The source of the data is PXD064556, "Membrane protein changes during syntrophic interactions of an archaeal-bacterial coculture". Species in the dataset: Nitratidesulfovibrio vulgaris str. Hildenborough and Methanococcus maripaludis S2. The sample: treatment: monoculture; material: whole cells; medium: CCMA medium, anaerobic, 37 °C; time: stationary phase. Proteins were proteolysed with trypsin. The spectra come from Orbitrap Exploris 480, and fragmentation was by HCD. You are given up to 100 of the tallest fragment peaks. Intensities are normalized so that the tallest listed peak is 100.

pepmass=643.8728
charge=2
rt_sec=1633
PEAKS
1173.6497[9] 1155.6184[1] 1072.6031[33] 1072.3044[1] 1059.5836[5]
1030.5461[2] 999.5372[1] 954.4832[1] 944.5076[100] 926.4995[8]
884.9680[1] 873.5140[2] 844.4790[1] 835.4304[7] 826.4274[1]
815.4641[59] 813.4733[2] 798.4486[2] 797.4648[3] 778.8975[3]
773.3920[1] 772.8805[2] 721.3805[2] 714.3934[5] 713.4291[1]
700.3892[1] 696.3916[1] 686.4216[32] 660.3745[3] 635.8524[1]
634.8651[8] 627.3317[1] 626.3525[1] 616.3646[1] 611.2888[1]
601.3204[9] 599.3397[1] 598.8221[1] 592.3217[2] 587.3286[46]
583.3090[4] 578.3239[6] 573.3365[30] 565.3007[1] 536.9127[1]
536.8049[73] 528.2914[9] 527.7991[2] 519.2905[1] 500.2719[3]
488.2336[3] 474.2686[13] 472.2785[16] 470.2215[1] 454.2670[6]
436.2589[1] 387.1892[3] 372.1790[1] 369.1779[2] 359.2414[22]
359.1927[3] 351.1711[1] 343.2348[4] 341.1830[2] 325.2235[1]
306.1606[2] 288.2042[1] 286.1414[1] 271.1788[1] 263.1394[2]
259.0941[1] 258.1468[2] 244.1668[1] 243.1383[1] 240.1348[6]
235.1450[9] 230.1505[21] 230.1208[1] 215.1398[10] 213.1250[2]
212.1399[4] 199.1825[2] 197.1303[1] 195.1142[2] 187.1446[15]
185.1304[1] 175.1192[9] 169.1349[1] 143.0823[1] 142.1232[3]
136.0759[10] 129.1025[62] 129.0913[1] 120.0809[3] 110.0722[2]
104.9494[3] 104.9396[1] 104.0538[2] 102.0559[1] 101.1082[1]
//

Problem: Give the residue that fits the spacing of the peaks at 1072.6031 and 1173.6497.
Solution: Gap: 101.0466 | Match: threonine (T) | Residue mass: 101.0477

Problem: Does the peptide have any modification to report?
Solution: The answer is no.

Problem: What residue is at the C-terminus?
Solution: Arginine, written R.

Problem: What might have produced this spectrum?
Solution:
1. ITKEEIVDALR, 0.99

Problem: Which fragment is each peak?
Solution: 944.5076 y8, 536.8049 y9 2+, 815.4641 y7, 587.3286 y10 2+, 1072.6031 y9, 686.4216 y6, 573.3365 y5, 359.2414 y3, 230.1505 int. TK, 472.2785 b4, 187.1446 a2, 474.2686 y4, 215.1398 b2, 601.3204 b5, 175.1192 y1, 528.2914 y9-NH3 2+, 1173.6497 y10, 634.8651 precursor-H2O 2+, 926.4995 y8-H2O, 578.3239 y10-H2O 2+, 240.1348 int. KE-H2O, 454.2670 b4-H2O, 343.2348 b3, 212.1399 int. TK-H2O, 583.3090 b5-H2O, 387.1892 int. KEE, 359.1927 int. TKE, 500.2719 b9 2+, 488.2336 int. TKEE, 369.1779 int. KEE-H2O, 341.1830 int. TKE-H2O, 527.7991 y9-H2O 2+, 813.4733 b7, 258.1468 int. KE, 696.3916 b6-H2O, 185.1304 int. AL, 288.2042 y2, 325.2235 b3-H2O, 372.1790 int. EEI, 259.0941 int. EE, 102.0559 immonium E, 286.1414 int. VDA, 271.1788 y2-NH3, 999.5372 b9, 197.1303 b2-H2O, 101.1082 immonium K